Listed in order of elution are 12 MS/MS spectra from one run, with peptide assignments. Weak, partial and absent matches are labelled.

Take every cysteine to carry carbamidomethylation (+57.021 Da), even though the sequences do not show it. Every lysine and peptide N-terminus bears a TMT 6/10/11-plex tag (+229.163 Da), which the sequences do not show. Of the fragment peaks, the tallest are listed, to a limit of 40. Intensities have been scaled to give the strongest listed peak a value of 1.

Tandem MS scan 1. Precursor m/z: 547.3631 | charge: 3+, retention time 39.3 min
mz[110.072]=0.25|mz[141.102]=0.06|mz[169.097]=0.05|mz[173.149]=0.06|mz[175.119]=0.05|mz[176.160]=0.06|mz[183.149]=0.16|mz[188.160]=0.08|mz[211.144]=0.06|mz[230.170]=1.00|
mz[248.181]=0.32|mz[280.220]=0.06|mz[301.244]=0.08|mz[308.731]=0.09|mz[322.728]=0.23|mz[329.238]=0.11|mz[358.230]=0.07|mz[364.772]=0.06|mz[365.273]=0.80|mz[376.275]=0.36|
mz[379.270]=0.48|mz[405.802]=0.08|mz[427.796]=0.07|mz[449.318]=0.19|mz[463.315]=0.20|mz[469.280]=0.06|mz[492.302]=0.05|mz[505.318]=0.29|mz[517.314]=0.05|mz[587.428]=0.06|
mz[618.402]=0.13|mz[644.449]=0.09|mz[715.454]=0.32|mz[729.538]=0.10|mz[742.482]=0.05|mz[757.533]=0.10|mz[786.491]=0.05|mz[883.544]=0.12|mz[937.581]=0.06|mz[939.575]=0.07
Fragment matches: {"int PA-CO": 141.102, "int PA": 169.097, "int LP-CO": 183.149, "int LP": 211.144, "whole tag": 230.170, "b(2)^2": 322.728, "y(4)^2": 358.230, "y(1)": 376.275, "b(3)^2": 379.270, "b(4)^2": 427.796, "b(5)^2": 463.315, "y(2)": 505.318, "b(1)": 587.428, "y(3)": 618.402, "b(2)": 644.449, "y(4)": 715.454, "a(3)": 729.538, "b(3)": 757.533, "y(5)": 786.491, "y(6)": 883.544}
Putative peptide: KGLPAPIEK (prob. 0.99)

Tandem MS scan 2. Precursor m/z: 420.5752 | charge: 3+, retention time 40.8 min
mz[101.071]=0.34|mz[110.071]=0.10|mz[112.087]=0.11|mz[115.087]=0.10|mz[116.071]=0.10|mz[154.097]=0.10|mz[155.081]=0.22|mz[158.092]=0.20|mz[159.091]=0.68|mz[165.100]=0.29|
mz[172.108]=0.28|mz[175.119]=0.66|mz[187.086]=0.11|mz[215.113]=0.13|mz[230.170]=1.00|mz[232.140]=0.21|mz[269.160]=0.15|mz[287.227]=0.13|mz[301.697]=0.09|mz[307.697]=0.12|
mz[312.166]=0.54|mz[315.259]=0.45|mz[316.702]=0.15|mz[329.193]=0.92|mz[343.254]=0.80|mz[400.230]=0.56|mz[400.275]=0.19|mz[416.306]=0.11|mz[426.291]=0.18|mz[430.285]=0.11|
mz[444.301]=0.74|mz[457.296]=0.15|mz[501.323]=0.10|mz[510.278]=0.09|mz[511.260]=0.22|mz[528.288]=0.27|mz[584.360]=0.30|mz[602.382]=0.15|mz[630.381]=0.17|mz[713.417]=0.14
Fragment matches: {"immonium Q": 101.071, "immonium R-NH3": 112.087, "int PG": 155.081, "y(1)-NH3": 158.092, "immonium W": 159.091, "y(3)^2": 165.100, "y(1)": 175.119, "y(2)-NH3": 215.113, "whole tag": 230.170, "y(2)": 232.140, "y(3)-NH3": 312.166, "a(1)": 315.259, "y(3)": 329.193, "b(1)": 343.254, "y(4)": 400.230, "a(2)": 416.306, "b(2)-H2O": 426.291, "b(2)": 444.301, "y(5)-NH3": 511.260, "y(5)": 528.288, "a(3)": 602.382, "b(3)": 630.381, "b(4)-H2O": 713.417}
Putative peptide: ITWTQAPGR picked at isotope +1 (prob. 0.99)

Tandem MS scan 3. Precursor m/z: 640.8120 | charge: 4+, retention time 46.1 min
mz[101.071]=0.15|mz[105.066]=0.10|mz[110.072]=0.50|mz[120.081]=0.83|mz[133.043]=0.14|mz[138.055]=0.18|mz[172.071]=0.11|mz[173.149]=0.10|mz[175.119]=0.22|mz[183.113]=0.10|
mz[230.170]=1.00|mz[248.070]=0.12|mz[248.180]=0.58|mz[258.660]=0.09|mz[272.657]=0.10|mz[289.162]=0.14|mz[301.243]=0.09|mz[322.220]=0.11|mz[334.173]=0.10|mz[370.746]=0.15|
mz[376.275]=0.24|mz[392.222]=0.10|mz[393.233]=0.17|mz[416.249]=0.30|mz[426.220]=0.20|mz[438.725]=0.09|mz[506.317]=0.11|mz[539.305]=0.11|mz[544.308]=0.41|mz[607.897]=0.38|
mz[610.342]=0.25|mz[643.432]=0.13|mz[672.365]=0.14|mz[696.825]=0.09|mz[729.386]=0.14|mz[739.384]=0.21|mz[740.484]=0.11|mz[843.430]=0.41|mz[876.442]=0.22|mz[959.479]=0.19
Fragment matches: {"immonium Q": 101.071, "immonium H": 110.072, "immonium F": 120.081, "immonium C(cam)": 133.043, "int GN": 172.071, "y(1)": 175.119, "whole tag": 230.170, "int SC": 248.070, "y(2)": 289.162, "b(1)": 416.249, "y(3)": 426.220, "y(7)^2": 438.725, "y(4)": 539.305, "b(2)": 544.308, "y(5)": 610.342, "b(3)": 672.365, "b(4)": 729.386, "y(6)": 739.384, "b(5)": 843.430, "y(7)": 876.442, "y(8)-CH4SO": 959.479}
Putative peptide: WQQGNIFSCSVM[Oxidation]HEALHNR picked at isotope +1 (prob. 0.99)

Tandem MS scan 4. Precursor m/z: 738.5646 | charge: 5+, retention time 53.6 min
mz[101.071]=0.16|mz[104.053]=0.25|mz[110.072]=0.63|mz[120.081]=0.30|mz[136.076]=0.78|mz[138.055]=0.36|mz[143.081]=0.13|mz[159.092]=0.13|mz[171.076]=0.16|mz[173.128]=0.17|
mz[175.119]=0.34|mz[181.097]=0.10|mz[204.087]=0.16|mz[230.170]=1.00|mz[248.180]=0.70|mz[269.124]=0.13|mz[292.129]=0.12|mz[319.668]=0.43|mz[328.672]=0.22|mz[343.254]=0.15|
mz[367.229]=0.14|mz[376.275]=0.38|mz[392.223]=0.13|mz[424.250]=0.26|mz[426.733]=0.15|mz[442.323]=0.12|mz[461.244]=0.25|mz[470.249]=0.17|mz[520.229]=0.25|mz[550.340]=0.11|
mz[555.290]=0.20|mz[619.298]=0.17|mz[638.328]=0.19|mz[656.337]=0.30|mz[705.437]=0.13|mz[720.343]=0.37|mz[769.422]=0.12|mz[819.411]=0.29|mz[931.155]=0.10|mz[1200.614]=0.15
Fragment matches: {"immonium Q": 101.071, "immonium M": 104.053, "immonium H": 110.072, "immonium Y": 136.076, "y(1)": 175.119, "whole tag": 230.170, "int PNG": 269.124, "int YQ": 292.129, "b(4)-H2O^2": 319.668, "b(4)^2": 328.672, "b(1)": 367.229, "b(2)": 424.250, "b(6)-H2O^2": 426.733, "b(7)-H2O^2": 470.249, "y(4)": 520.229, "b(3)": 555.290, "y(5)": 619.298, "b(4)-H2O": 638.328, "b(4)": 656.337, "y(6)": 720.343, "b(5)": 769.422, "y(7)": 819.411, "y(11)": 1200.614}
Putative peptide: HGMTLTSMYQN[Deamidated]SNIQIHHYPNGIVTVNCAR picked at isotope +2 (prob. 0.30) / HGMTLTSMYQNSN[Deamidated]IQIHHYPNGIVTVNCAR picked at isotope +2 (prob. 0.25) / HGMTLTSMYQNSNIQIHHYPNGIVTVNCAR picked at isotope +3 (prob. 0.15) / HGMTLTSMYQ[Deamidated]NSNIQIHHYPNGIVTVNCAR picked at isotope +2 (prob. 0.10)
The extra dalton could be deamidation or an isotope peak.

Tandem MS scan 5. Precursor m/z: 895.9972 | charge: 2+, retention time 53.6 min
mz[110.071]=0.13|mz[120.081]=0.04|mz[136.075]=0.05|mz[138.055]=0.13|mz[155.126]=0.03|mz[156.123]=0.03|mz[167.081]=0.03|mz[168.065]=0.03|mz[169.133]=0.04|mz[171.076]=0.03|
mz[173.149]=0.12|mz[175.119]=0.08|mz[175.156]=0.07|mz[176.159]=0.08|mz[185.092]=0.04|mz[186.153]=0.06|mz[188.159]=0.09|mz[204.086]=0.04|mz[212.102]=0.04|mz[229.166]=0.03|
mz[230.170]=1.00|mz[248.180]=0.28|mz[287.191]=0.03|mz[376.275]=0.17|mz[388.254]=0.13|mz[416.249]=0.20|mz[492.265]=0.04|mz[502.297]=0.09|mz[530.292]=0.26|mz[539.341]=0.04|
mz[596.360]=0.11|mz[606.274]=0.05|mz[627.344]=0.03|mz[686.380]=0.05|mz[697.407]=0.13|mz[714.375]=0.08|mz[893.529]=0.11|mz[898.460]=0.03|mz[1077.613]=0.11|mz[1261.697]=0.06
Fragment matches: {"immonium Y": 136.075, "whole tag": 230.170, "y(1)": 376.275, "a(1)": 388.254, "b(1)": 416.249, "a(2)": 502.297, "b(2)": 530.292, "y(2)": 539.341, "y(3)": 596.360, "b(3)": 627.344, "a(4)": 686.380, "y(4)": 697.407, "b(4)": 714.375, "y(6)": 893.529, "b(6)": 898.460, "y(8)": 1077.613, "y(10)": 1261.697}
Putative peptide: WNPSPSPVTGYK (prob. 0.99)

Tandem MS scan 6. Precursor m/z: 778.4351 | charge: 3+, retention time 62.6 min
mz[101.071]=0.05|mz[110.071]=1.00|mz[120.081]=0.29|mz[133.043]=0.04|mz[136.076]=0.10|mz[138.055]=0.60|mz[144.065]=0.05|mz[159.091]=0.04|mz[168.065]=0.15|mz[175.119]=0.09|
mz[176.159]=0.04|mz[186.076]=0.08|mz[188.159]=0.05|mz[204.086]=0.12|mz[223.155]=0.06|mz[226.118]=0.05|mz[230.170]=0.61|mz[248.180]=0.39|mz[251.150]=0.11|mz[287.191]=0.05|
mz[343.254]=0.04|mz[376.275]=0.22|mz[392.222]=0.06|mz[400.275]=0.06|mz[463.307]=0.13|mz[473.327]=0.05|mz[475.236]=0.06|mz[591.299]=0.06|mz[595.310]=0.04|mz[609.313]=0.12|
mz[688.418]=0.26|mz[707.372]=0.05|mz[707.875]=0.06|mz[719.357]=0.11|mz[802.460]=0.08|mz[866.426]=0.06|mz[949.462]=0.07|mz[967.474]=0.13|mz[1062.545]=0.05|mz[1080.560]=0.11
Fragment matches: {"immonium Q": 101.071, "immonium H": 110.071, "immonium F": 120.081, "y(2)-H2O^2": 223.155, "int PQ": 226.118, "whole tag": 230.170, "int IH": 251.150, "y(1)": 376.275, "y(2)": 463.307, "b(3)": 591.299, "b(8)^2": 609.313, "y(4)": 688.418, "b(10)-H2O^2": 707.372, "b(10)-H2O^2 M+1": 707.875, "b(4)": 719.357, "y(5)": 802.460, "b(5)": 866.426, "b(6)-H2O": 949.462, "b(6)": 967.474, "b(7)-H2O": 1062.545, "b(7)": 1080.560}
Putative peptide: TMEQFTIHLTVNPQSK picked at isotope +1 (prob. 0.90)

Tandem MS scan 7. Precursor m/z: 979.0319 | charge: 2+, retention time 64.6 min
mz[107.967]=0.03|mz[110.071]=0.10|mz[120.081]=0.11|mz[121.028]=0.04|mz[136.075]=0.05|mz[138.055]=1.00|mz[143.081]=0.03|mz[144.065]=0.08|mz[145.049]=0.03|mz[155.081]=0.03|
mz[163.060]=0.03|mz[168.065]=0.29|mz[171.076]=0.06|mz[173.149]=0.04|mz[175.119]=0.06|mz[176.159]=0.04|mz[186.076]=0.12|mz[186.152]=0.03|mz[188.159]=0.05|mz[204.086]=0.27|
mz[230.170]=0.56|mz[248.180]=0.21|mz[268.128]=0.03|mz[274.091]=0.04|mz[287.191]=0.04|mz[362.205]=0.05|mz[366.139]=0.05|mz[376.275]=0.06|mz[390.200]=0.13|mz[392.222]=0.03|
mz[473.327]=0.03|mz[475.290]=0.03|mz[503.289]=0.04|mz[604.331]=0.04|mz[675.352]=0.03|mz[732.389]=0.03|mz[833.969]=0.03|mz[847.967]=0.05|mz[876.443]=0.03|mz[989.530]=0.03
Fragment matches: {"immonium F": 120.081, "immonium Y": 136.075, "whole tag": 230.170, "a(1)": 362.205, "b(1)": 390.200, "a(2)": 475.290, "b(3)": 604.331, "b(4)": 732.389, "b(12)^2": 847.967, "b(6)": 876.443, "b(7)": 989.530}
Putative peptide: CLTQSGIAGGYKPF (prob. 0.85)

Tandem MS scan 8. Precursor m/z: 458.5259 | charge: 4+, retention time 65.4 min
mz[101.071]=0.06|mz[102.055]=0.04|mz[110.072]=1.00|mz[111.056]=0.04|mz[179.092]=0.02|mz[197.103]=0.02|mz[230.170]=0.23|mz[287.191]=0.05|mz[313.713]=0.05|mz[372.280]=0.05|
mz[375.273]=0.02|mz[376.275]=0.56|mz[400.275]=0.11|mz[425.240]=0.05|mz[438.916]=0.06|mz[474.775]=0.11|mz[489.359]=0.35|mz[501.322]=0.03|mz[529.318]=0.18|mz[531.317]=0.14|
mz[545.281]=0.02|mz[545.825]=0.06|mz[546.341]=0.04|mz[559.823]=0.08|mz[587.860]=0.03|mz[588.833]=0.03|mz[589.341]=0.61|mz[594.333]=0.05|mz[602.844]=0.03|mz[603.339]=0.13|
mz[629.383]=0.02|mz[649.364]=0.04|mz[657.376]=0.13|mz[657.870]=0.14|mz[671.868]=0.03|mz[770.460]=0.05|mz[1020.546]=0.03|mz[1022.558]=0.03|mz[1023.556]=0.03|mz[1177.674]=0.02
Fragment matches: no assignments
Putative peptide: no peptide assigned

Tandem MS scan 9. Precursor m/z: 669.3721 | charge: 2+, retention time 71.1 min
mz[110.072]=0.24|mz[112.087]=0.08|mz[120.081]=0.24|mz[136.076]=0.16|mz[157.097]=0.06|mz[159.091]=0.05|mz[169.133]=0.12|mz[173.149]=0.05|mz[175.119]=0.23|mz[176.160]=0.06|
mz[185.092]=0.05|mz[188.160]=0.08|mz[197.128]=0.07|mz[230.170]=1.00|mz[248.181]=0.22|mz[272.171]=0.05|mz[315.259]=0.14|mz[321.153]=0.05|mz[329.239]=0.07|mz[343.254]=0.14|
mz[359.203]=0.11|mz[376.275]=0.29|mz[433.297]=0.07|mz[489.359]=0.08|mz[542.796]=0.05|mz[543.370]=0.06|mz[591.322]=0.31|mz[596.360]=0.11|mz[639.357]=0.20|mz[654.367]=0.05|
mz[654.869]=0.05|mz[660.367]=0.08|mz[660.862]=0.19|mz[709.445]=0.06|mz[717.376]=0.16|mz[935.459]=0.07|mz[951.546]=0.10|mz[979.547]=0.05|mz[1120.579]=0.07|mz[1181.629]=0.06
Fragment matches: {"immonium R-NH3": 112.087, "immonium W": 159.091, "y(1)": 175.119, "whole tag": 230.170, "y(2)": 272.171, "a(1)": 315.259, "b(1)": 343.254, "y(3)": 359.203, "prec-H2O^2": 660.367, "prec-NH3^2": 660.862, "a(6)": 951.546, "b(6)": 979.547}
Putative peptide: IWSVLESPR and a sodium ion in place of a proton (+21.982 Da), position not fixed by the fragments (prob. 0.60)

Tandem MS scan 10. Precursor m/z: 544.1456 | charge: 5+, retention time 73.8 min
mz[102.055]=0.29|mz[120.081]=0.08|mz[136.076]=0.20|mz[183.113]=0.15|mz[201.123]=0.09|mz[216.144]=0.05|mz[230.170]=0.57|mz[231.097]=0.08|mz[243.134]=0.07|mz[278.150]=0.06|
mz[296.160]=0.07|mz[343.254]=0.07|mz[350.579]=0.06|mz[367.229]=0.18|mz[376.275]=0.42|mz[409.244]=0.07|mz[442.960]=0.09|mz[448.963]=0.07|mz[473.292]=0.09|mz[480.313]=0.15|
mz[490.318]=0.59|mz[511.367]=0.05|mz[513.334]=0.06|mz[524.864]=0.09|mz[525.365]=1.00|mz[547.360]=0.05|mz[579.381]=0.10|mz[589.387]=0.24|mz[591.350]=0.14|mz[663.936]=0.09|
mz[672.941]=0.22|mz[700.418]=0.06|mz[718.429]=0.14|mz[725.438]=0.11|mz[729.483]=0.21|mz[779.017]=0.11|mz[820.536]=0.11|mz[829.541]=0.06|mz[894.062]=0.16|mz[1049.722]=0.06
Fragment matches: {"immonium E": 102.055, "int VT-H2O": 183.113, "int VT": 201.123, "whole tag": 230.170, "int TQ[Deamidated]": 231.097, "int IE": 243.134, "int PPT-H2O": 278.150, "int PPT": 296.160, "b(5)^3": 350.579, "b(1)": 367.229, "y(1)": 376.275, "int PPTI": 409.244, "b(8)^3": 448.963, "y(2)-NH3": 473.292, "b(2)": 480.313, "y(2)": 490.318, "b(5)^2": 525.365, "b(3)": 579.381, "y(3)": 589.387, "b(8)-H2O^2": 663.936, "b(8)^2": 672.941, "y(4)-H2O": 700.418, "y(4)": 718.429, "b(9)^2": 729.483, "b(10)^2": 779.017, "b(11)-H2O^2": 820.536, "b(11)^2": 829.541, "b(12)^2": 894.062, "b(5)": 1049.722}
Putative peptide: HIVLKPPTIVTQ[Deamidated]VIEVNK (prob. 0.85)

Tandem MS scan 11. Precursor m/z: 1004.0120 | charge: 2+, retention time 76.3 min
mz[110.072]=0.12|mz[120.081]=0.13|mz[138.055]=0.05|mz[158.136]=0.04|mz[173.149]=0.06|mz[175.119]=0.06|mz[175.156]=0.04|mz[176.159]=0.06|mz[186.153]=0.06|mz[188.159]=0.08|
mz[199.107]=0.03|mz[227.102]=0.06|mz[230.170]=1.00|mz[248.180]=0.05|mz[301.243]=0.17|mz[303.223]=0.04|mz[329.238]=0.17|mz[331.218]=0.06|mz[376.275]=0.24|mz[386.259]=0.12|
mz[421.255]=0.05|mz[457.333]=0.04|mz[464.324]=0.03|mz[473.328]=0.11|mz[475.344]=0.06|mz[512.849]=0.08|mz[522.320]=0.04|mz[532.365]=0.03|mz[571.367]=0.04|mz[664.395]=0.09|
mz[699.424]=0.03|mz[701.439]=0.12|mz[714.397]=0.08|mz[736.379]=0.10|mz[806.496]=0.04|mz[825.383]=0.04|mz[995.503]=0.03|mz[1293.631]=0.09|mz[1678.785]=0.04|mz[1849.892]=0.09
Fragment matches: {"immonium F": 120.081, "whole tag": 230.170, "a(1)": 301.243, "b(1)": 329.238, "y(1)": 376.275, "b(2)": 386.259, "a(3)": 457.333, "y(2)": 475.344, "y(3)": 532.365, "b(5)": 736.379, "prec-NH3^2": 995.503, "y(13)": 1678.785}
Putative peptide: VGVNDFCPMGFGVK, carrying a sodium ion in place of a proton (+21.982 Da) at an undetermined site (prob. 0.40)

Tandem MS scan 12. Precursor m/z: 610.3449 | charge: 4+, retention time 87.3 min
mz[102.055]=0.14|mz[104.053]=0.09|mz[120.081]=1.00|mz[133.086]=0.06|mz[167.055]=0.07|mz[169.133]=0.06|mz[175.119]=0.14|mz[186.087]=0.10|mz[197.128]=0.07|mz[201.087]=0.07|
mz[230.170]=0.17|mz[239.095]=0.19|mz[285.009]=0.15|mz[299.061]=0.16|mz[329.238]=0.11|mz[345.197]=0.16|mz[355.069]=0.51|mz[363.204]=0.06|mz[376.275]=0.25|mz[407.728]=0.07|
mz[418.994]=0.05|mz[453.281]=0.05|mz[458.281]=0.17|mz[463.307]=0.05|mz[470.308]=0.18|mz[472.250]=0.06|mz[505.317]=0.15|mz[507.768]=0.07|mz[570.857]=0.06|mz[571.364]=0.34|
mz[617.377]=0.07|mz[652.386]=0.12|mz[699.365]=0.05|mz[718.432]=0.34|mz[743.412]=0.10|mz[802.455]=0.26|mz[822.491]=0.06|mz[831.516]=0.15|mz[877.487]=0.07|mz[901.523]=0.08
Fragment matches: {"immonium F": 120.081, "int PV-CO": 169.133, "y(1)": 175.119, "int AN": 186.087, "int PV": 197.128, "whole tag": 230.170, "b(1)": 345.197, "y(4)-NH3": 453.281, "b(2)": 458.281, "y(4)": 470.308, "b(3)": 571.364, "y(5)": 617.377, "b(4)": 718.432, "y(7)": 802.455, "b(5)": 831.516, "y(8)": 901.523}
Putative peptide: DILFLFDGSANLVGQFPVVR picked at isotope +2 (prob. 0.99)

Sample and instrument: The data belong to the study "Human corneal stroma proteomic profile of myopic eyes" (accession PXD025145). Origin (species): Homo sapiens. Sample conditions: run type: fraction series; material: corneal stroma tissue (surgical lenticule); clinical group: myopia; tmt channels: low myopia (3 pools) and high myopia (3 pools); fraction: fraction 14. Cleavage enzyme: trypsin. The mass spectrometer used was Q Exactive, with HCD as the fragmentation method.